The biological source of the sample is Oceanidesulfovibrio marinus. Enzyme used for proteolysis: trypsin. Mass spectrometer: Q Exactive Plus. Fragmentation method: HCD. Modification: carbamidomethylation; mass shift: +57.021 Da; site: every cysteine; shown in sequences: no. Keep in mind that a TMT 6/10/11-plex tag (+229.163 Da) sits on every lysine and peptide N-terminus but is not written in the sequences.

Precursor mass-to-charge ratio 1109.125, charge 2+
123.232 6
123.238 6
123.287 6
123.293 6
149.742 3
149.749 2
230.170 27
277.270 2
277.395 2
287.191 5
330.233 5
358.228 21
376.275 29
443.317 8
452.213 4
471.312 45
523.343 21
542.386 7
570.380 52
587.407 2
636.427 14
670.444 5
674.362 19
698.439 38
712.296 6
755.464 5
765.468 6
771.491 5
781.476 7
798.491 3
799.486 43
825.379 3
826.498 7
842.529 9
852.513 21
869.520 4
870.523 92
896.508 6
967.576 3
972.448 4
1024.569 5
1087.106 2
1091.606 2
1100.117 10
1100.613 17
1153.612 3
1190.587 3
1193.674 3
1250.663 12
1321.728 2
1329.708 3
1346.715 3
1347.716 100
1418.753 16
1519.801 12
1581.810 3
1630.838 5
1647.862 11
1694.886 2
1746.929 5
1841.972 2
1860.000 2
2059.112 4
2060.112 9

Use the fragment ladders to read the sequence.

The precursor's neutral mass is 2216.235 Da, given m/z 1109.125 and charge 2+.

The y ions, taken from the C-terminus, build up from water plus a proton (19.018):
y1 376.275: +357.257 = K(+229.16)
y2 523.343: +147.068 = F
y3 636.427: +113.084 = L/I
y4 765.468: +129.041 = E
y5 896.508: +131.040 = M
y6 1024.569: +128.061 = Q
y7 1153.612: +129.043 = E
y8 1250.663: +97.051 = P
y9 1347.716: +97.053 = P
y10 1418.753: +71.037 = A
y11 1519.801: +101.048 = T
y12 1647.862: +128.061 = Q
y13 1746.929: +99.067 = V
y14 1860.000: +113.071 = L/I
Gap between the last y ion and the whole peptide (MH+): 357.24 = an unassigned stretch

b series | from N-terminus | start H+ (1.007):
b1 287.191: +286.184 = G with the terminal +229.16
b2 358.228: +71.037 = A
b3 471.312: +113.084 = L/I
b4 570.380: +99.068 = V
b5 698.439: +128.059 = Q
b6 799.486: +101.047 = T
b7 870.523: +71.037 = A
b8 967.576: +97.053 = P
b10 1193.674: +226.098 = a mass that would fit E + P
b11 1321.728: +128.054 = Q
b13 1581.810: +260.082 = a mass that would fit E + M
b14 1694.886: +113.076 = L/I
b15 1841.972: +147.086 = F
From: last b ion; to: whole peptide (MH+ - H2O); difference: 357.26 = K(+229.16)

Sequence matched: GALVQTAPPEQMELFK (theoretical mass 2216.228 Da). Telling L from I takes more than these masses.

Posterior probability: 99%
What each peak is:
  376.275 y1
  523.343 y2
  636.427 y3
  765.468 y4
  896.508 y5
  1024.569 y6
  1153.612 y7
  1250.663 y8
  1347.716 y9
  674.362 y9 2+
  1418.753 y10
  1519.801 y11
  1647.862 y12
  1746.929 y13
  1860.000 y14
  287.191 b1
  358.228 b2
  471.312 b3
  570.380 b4
  698.439 b5
  799.486 b6
  870.523 b7
  967.576 b8
  1193.674 b10
  1321.728 b11
  1581.810 b13
  1694.886 b14
  1841.972 b15
  1329.708 y9-H2O
  1630.838 y12-NH3
  781.476 b6-H2O
  852.513 b7-H2O
  330.233 a2
  443.317 a3
  542.386 a4
  670.444 a5
  771.491 a6
  842.529 a7
  1100.117 parent-H2O 2+
  1100.613 parent-NH3 2+
  452.213 int. PPEQ
  712.296 int. PPEQME
  230.170 whole tag